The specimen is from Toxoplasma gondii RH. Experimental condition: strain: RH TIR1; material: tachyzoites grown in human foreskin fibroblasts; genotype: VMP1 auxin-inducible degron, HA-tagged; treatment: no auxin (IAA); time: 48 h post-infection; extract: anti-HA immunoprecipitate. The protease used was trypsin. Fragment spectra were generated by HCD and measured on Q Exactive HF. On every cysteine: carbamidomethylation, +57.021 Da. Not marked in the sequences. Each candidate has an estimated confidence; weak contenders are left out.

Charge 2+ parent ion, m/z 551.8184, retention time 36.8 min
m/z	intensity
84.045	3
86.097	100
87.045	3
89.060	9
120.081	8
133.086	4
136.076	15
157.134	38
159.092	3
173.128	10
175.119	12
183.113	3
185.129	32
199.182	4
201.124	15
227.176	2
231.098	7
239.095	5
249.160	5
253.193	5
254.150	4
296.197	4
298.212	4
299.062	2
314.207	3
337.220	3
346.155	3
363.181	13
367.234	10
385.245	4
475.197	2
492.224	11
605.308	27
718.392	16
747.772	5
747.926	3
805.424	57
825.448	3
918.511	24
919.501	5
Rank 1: ALISILEGMR
Confidence: high
Calculated monoisotopic mass: 1101.6216 Da; Mass error: +0.6 ppm; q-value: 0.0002
Ion assignments: imm E-H2O (84.045), imm L/I (86.097), a2 (157.134), IS-CO internal (173.128), y1 (175.119), IS-H2O internal (183.113), b2 (185.129), LI-CO internal (199.182), IS internal (201.124), LI internal (227.176), LIS-H2O internal (296.197), b3 (298.212), LIS internal (314.207), y3-NH3 (346.155), y3 (363.181), b4-H2O (367.234), b4 (385.245), y4-NH3 (475.197), y4 (492.224), y5 (605.308), y6 (718.392), y7 (805.424), y8 (918.511)